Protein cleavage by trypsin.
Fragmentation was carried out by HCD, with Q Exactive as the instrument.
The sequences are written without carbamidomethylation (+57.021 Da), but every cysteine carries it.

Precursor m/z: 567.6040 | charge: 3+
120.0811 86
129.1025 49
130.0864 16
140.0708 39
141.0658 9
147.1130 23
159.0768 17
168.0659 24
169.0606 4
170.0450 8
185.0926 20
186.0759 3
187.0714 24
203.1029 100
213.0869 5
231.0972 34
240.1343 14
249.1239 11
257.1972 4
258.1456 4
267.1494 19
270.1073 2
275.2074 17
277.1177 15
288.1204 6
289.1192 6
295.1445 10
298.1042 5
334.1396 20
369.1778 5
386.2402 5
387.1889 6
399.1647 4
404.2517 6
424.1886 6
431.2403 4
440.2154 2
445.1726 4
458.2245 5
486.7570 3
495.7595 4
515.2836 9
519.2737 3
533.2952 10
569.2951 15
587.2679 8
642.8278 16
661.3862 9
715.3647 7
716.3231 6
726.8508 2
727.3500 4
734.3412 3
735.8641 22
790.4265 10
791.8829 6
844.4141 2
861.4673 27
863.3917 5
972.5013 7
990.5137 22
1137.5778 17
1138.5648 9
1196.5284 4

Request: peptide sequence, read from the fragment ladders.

Given a precursor m/z of 567.6040 and a charge of 3+, the neutral mass equals 1699.790 Da.

y ions, from the C-terminus, starting at water plus a proton (19.018):
y1 147.1130: +128.0952 = K
y2 275.2074: +128.0944 = K
y3 404.2517: +129.0443 = E
y4 533.2952: +129.0435 = E
y5 661.3862: +128.0910 = K
y6 790.4265: +129.0403 = E
y7 861.4673: +71.0408 = A
y8 990.5137: +129.0464 = E
y9 1137.5778: +147.0641 = F
What remains between the final y ion and the whole peptide (MH+)? 563.22 = a gap that this step does not resolve

b ions, from the N-terminus, starting at a proton (1.007):
b2 231.0972: +230.0899 = a gap consistent with E + T, or M + V
b3 288.1204: +57.0232 = G

Joining the ladders at b 288.1204 and y 1137.5778: 276.11 = a gap consistent with E + F

Combined: {230.0899}G{276.11}FEAEKEEKK. These steps give only the mass of each gap.

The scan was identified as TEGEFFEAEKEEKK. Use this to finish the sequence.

230.0899 = TE (calculated 230.090)
276.11 = EF (calculated 276.111)
The whole peptide comes to 1699.794 Da, against 1699.790 measured.

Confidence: confident
Peak assignments: [(120.0811, "immonium F"), (129.1025, "y1-H2O"), (130.0864, "y1-NH3"), (147.1130, "y1"), (159.0768, "int. EG-CO"), (169.0606, "int. EG-H2O"), (187.0714, "int. EG"), (203.1029, "a2"), (213.0869, "b2-H2O"), (231.0972, "b2"), (249.1239, "int. EF-CO"), (257.1972, "y2-H2O"), (258.1456, "y4-H2O(2+)"), (267.1494, "y4(2+)"), (270.1073, "b3-H2O"), (275.2074, "y2"), (277.1177, "int. EF"), (288.1204, "b3"), (295.1445, "int. FF"), (334.1396, "int. GEF"), (369.1778, "int. EKE-H2O"), (386.2402, "y3-H2O"), (387.1889, "int. EKE"), (404.2517, "y3"), (424.1886, "int. EFF"), (431.2403, "y7(2+)"), (458.2245, "int. EAEK"), (486.7570, "y8-H2O(2+)"), (495.7595, "y8(2+)"), (515.2836, "y4-H2O"), (533.2952, "y4"), (569.2951, "y9(2+)"), (642.8278, "y10(2+)"), (661.3862, "y5"), (726.8508, "y12-H2O(2+)"), (727.3500, "y12-NH3(2+)"), (735.8641, "y12(2+)"), (790.4265, "y6"), (861.4673, "y7"), (972.5013, "y8-H2O"), (990.5137, "y8"), (1137.5778, "y9")]